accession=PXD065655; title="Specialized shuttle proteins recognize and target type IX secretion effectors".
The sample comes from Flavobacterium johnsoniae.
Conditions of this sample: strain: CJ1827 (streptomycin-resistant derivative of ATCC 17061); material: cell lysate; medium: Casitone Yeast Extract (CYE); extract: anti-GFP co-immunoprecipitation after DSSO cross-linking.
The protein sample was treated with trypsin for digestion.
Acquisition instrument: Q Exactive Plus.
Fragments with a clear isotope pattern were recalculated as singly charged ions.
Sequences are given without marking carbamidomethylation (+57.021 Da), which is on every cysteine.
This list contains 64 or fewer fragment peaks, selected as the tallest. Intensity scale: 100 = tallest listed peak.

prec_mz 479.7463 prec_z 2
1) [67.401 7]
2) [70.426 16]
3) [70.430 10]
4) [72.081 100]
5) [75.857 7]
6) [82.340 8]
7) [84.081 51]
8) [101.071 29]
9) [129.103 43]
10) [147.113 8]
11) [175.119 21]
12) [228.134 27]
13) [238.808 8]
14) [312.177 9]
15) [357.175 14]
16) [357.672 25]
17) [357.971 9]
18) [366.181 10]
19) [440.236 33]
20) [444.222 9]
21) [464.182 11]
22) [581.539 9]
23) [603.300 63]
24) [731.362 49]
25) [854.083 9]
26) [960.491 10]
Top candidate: AGVQYQHR, probability 99%
Modifications: none; Precursor error: -0.0 ppm; Intensity explained: 63%; Bonds covered: 6 of 7; Protein match: YaiO beta-barrel domain-containing protein (Fjoh_3923, A5FCY8); Taxon: Flavobacterium johnsoniae; Order not shown by the fragments: G2-V3
Ion assignments:
1) [67.401 7] = ?
2) [70.426 16] = ?
3) [70.430 10] = ?
4) [72.081 100] = imm. V
5) [75.857 7] = ?
6) [82.340 8] = ?
7) [84.081 51] = ?
8) [101.071 29] = a2
9) [129.103 43] = ?
10) [147.113 8] = ?
11) [175.119 21] = y1
12) [228.134 27] = b3
13) [238.808 8] = ?
14) [312.177 9] = y2
15) [357.175 14] = ?
16) [357.672 25] = y5-NH3 2+
17) [357.971 9] = ?
18) [366.181 10] = y5 2+
19) [440.236 33] = y3
20) [444.222 9] = y7 2+
21) [464.182 11] = ?
22) [581.539 9] = ?
23) [603.300 63] = y4
24) [731.362 49] = y5
25) [854.083 9] = ?
26) [960.491 10] = ?